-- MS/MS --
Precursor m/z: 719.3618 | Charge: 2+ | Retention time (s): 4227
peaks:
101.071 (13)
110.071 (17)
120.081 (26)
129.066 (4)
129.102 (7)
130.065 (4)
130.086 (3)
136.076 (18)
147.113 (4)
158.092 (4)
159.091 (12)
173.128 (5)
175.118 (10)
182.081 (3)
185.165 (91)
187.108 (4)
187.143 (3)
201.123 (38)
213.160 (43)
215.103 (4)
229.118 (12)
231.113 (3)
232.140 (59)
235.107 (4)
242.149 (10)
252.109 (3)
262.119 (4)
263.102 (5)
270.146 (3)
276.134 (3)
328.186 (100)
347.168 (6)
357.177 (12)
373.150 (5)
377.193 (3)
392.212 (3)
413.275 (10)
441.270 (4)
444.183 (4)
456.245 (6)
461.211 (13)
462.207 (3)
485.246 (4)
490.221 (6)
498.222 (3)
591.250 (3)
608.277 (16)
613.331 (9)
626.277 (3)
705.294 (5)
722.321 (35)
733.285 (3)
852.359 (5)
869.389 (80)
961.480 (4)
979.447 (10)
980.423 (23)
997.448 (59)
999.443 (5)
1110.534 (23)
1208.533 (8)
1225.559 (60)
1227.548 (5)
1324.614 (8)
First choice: IVDIQFNFNDGR
Confidence: more likely than not, 65%
Also possible: VLDIQFNFNDGR (less likely, 35%)
Peak labels, taking the likeliest candidate: 101.071 = imm(Q); 120.081 = imm(F); 158.092 = y1-NH3; 175.118 = y1; 185.165 = a2; 187.108 = int. VD-CO; 201.123 = int. DI-CO; 213.160 = b2; 215.103 = int. VD; 229.118 = int. DI; 232.140 = y2; 242.149 = int. IQ; 262.119 = int. FN; 276.134 = int. QF; 328.186 = b3; 347.168 = y3; 357.177 = int. DIQ; 413.275 = a4; 441.270 = b4; 444.183 = y4-NH3; 456.245 = int. VDIQ; 461.211 = y4; 490.221 = y8-H2O++; 591.250 = y5-NH3; 608.277 = y5; 705.294 = y6-NH3; 722.321 = y6; 852.359 = y7-NH3; 869.389 = y7; 980.423 = y8-NH3; 997.448 = y8; 1110.534 = y9; 1208.533 = y10-NH3; 1225.559 = y10

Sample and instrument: This sample is of Drosophila melanogaster origin. Proteins were proteolysed with trypsin. Spectra were acquired by HCD fragmentation; the instrument was Q Exactive.